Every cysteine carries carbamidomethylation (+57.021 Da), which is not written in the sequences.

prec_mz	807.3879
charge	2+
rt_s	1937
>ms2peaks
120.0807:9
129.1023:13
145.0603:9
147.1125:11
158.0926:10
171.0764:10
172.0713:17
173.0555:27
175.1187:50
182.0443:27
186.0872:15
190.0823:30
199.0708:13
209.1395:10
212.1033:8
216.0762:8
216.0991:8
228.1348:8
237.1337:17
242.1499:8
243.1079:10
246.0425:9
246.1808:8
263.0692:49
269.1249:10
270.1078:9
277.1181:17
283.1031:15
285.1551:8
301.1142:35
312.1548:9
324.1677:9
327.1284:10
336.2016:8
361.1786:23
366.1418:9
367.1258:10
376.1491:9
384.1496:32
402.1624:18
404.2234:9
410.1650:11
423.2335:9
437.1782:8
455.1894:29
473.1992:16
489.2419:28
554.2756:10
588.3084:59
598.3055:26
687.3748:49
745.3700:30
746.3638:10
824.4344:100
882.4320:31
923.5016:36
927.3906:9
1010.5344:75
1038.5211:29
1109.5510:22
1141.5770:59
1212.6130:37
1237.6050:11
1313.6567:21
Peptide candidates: {"DGQTAMSVHVVQGER": 0.99}
Mods: none
Elemental formula: C65H108N22O24S
Calculated monoisotopic mass: 1612.7628 Da
Precursor mass error: -0.9 ppm
Backbone bonds with an ion: 12 of 14
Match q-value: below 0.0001
Organism: Proteus mirabilis
Measured neutral mass: 1612.761 Da
Marked peaks: 145.0603 (a2); 158.0926 (y1-NH3); 173.0555 (b2); 175.1187 (y1); 186.0872 (internal-GQ); 209.1395 (internal-VH-CO); 228.1348 (internal-VQ); 237.1337 (internal-VH); 283.1031 (b3-H2O); 285.1551 (internal-VQG); 301.1142 (b3); 324.1677 (internal-SVH); 336.2016 (internal-VHV); 361.1786 (y3); 384.1496 (b4-H2O); 402.1624 (b4); 423.2335 (internal-SVHV); 455.1894 (b5-H2O); 473.1992 (b5); 489.2419 (y4); 588.3084 (y5); 598.3055 (y11-NH3^2+); 687.3748 (y6); 824.4344 (y7); 923.5016 (y8); 927.3906 (b9); 1010.5344 (y9); 1141.5770 (y10); 1212.6130 (y11); 1313.6567 (y12)
Probably mixed in: DM(ox)LQAGVHFGHQTR, charge 2, m/z 806.89; its peaks: 263.0692 (b2); 404.2234 (y3); 745.3700 (y6); 882.4320 (y7); 1038.5211 (y9); 1109.5510 (y10)

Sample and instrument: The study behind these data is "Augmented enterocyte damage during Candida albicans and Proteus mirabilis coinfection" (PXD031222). Species listed for the study: Candida albicans and Proteus mirabilis HI4320. Sample details: strain: HI4320; medium: KBM cell culture medium; treatment: none (unconditioned medium); time: 5 h. Peptides were produced with trypsin as the protease. Spectrometer: Q Exactive HF.